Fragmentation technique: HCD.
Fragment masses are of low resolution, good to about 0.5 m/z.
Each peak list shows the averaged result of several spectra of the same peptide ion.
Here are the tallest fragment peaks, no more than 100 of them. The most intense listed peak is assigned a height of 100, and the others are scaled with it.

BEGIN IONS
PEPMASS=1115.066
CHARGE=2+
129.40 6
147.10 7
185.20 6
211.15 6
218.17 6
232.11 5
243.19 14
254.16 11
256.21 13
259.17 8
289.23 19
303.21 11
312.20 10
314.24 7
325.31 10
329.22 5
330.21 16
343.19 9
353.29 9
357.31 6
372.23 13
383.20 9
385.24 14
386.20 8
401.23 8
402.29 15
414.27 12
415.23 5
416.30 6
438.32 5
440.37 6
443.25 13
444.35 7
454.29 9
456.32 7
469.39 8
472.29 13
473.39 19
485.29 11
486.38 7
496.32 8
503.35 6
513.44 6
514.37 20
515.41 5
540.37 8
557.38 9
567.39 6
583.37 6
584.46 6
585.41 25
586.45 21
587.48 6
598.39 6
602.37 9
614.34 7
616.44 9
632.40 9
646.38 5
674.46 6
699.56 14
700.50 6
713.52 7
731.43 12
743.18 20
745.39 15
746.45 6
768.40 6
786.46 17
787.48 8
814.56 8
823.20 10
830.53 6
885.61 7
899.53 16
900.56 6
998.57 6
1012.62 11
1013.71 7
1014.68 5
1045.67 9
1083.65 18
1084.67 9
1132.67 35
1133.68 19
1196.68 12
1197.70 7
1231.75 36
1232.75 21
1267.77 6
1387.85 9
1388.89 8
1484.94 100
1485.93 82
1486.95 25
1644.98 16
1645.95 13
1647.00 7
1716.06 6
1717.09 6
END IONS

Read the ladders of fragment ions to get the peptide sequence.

Precursor (2+) at m/z 1115.066: neutral mass 2228.117 Da.

With water plus a proton (19.018) as the starting point, the y ladder from the C-terminus reads:
y1 147.10: +128.08 = K/Q
y2 218.17: +71.07 = A
y3 289.23: +71.06 = A
y4 402.29: +113.06 = L/I
y5 473.39: +71.10 = A
y6 586.45: +113.06 = L/I
y7 699.56: +113.11 = L/I
y8 814.56: +115.00 = D
y9 885.61: +71.05 = A
y? 1045.67: +160.06 = tentatively C + G, order unknown
y? 1132.67: +87.00 = S
y? 1231.75: +99.08 = V
y? 1387.85: +156.10 = tentatively R, or G + V, order unknown
y? 1484.94: +97.09 = P
y? 1644.98: +160.04 = tentatively C + G, order unknown
y? 1716.06: +71.08 = A
From the last y ion up to MH+: 513.06 = residues not identified by this step

Stepping through the b ions from the N-terminus, beginning from a proton (1.007):
b? 256.21: +255.20 = tentatively R + V, order unknown
b? 385.24: +129.03 = E
b? 514.37: +129.13 = E
b? 585.41: +71.04 = A
b? 745.39: +159.98 = tentatively C + G, order unknown
b? 899.53: +154.14 = tentatively G + P, order unknown
b? 998.57: +99.04 = V

Across the two ladders, b 899.53 to the complement of y 1387.85: 57.25 = G

Putting the steps together: <255.20>EEA<159.98>PGVVS<160.06>ADLLALAA(K/Q). This is not a full sequence. Any L could be I.

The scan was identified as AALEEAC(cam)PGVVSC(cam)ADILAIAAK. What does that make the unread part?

255.20 Da is AAL, whose residues add up to 255.158.
159.98 Da is C(cam), whose residues add up to 160.031.
160.06 Da is C(cam), whose residues add up to 160.031.
The peptide's calculated mass is 2228.118 Da.

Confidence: near certain, 99%
Fragment assignments: 147.10 -> y1 +K, 218.17 -> y2 +A, 289.23 -> y3 +A, 402.29 -> y4 +I, 473.39 -> y5 +A, 586.45 -> y6 +L, 699.56 -> y7 +I, 814.56 -> y8 +D, 885.61 -> y9 +A, 1045.67 -> y10 +C(cam), 1132.67 -> y11 +S, 1231.75 -> y12 +V, 616.44 -> y12++, 1387.85 -> y14 +GV, 1484.94 -> y15 +P, 743.18 -> y15++, 1644.98 -> y16 +C(cam), 823.20 -> y16++, 1716.06 -> y17 +A, 256.21 -> b3 +AAL, 385.24 -> b4 +E, 514.37 -> b5 +E, 585.41 -> b6 +A, 745.39 -> b7 +C(cam), 899.53 -> b9 +PG, 998.57 -> b10 +V, 456.32 -> y5-NH3, 496.32 -> b5-H2O, 567.39 -> b6-H2O, 357.31 -> a4, 557.38 -> a6, 515.41 -> b5 isotope, 587.48 -> y6 isotope, 700.50 -> y7 isotope, 746.45 -> b7 isotope, 900.56 -> b9 isotope, 1133.68 -> y11 isotope, 1232.75 -> y12 isotope, 1388.89 -> y14 isotope, 1485.93 -> y15 isotope, 1645.95 -> y16 isotope, 1717.09 -> y17 isotope